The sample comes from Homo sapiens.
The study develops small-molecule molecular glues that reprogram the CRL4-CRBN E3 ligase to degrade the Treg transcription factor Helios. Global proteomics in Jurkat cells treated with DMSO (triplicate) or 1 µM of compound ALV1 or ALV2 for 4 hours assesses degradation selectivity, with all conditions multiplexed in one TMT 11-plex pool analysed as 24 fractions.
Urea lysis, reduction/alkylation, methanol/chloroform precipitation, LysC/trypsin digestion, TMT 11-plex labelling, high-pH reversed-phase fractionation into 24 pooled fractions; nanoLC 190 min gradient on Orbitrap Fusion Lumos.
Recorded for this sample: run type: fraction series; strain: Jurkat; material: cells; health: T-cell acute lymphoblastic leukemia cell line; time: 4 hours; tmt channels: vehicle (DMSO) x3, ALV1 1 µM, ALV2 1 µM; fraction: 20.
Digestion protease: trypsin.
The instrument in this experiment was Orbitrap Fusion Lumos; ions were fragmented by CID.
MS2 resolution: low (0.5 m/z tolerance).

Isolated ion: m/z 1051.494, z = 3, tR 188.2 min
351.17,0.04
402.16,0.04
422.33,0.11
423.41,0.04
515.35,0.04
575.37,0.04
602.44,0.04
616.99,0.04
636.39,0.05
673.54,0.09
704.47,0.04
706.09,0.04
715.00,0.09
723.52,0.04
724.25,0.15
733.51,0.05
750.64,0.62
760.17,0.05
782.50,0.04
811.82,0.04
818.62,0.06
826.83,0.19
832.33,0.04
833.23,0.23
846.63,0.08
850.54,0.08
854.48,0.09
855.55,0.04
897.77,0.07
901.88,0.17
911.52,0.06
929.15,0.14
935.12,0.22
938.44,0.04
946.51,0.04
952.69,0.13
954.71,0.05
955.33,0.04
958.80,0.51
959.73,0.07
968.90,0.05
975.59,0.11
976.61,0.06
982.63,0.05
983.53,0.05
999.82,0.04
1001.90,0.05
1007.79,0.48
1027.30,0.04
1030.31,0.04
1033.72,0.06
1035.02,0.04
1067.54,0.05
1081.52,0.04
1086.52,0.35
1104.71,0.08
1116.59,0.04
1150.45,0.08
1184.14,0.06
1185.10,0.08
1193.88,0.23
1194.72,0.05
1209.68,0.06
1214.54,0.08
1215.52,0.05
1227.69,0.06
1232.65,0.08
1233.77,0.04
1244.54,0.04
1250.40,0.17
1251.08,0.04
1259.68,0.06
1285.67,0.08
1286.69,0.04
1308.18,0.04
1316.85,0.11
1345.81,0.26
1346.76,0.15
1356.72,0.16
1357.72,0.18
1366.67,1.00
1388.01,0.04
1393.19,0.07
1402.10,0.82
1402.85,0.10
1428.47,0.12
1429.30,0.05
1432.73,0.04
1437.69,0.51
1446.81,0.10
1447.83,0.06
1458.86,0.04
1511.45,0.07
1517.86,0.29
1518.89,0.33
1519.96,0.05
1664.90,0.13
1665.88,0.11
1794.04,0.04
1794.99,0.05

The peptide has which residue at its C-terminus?
N, asparagine.

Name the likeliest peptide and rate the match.
[TMT6plex]-VGTDMLEEQITAFEDYVQSMDVAAFN
How sure: 0.99

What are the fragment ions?
1402.10,b23++
1086.52,b17++ or b8-H2O
1518.89,b12 M+1
1517.86,b12
1345.81,b10
1193.88,b19++
833.23,b13++
1250.40,b20-H2O++
1346.76,b10 M+1
1664.90,b13
1428.47,b24-H2O++
1665.88,b13 M+1
975.59,b7
422.33,y4
1316.85,b21++
1446.81,b11
673.54,b10++
854.48,y8
1232.65,b9
846.63,b6
1104.71,b8
976.61,b7 M+1
1447.83,b11 M+1
1227.69,y11-NH3
982.63,y9
636.39,y6
733.51,b5
1794.99,b14 M+1
1244.54,y11
351.17,y3
423.41,y4 M+1
602.44,b4
855.55,y8 M+1
1794.04,b14
1233.77,b9 M+1
1081.52,y10

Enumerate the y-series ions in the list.
y3, y4, y6, y8, y9, y10 and y11.

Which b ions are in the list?
b4, b5, b6, b7, b8, b9, b10, b11, b12, b13, b14, b19, b21 and b23.

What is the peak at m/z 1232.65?
Peak at m/z 1232.65, assigned b9: the first 9 residues (VGTDMLEEQ), charge 1+.

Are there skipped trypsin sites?
None present.